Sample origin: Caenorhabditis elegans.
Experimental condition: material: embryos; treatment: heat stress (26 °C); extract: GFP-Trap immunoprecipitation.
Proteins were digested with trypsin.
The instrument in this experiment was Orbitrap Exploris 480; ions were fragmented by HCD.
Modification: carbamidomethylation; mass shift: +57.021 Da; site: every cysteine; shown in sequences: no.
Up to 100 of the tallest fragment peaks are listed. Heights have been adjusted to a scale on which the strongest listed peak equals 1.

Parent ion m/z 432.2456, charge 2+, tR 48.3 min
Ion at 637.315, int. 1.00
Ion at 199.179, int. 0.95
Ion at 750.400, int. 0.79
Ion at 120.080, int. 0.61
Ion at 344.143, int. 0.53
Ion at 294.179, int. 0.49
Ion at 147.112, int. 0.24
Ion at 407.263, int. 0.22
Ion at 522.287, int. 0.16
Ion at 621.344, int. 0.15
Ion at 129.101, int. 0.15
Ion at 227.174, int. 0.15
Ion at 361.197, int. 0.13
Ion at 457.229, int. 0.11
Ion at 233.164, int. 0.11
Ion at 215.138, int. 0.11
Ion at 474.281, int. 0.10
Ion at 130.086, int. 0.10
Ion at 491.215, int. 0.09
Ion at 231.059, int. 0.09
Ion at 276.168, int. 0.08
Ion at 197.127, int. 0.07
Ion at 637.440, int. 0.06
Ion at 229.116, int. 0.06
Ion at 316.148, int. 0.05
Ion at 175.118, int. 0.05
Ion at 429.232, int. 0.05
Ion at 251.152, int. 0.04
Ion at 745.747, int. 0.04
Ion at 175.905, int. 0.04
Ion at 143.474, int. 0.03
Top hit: LLDDLFK
ID confidence: 99%
Mods: none | Chemical formula: C41H66N8O12 | Calculated mass: 862.4800 Da | Share of listed intensity explained: 84% | Bond coverage: 6 of 6 | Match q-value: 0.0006 | Source protein: Dot/Icm T4SS effector (CELE_R05H10.3, G5EDL4) | Protein's organism: Caenorhabditis elegans | Neutral mass: 862.477 Da | Order taken from the database: none
Assigned peaks:
* 120.080 = Imm-F
* 129.101 = y1-H2O
* 130.086 = y1-NH3
* 147.112 = y1
* 199.179 = a2
* 227.174 = b2
* 229.116 = internal-LD
* 231.059 = internal-DD
* 276.168 = y2-H2O
* 294.179 = y2
* 344.143 = internal-LDD
* 407.263 = y3
* 429.232 = a4
* 457.229 = b4
* 522.287 = y4
* 637.315 = y5
* 750.400 = y6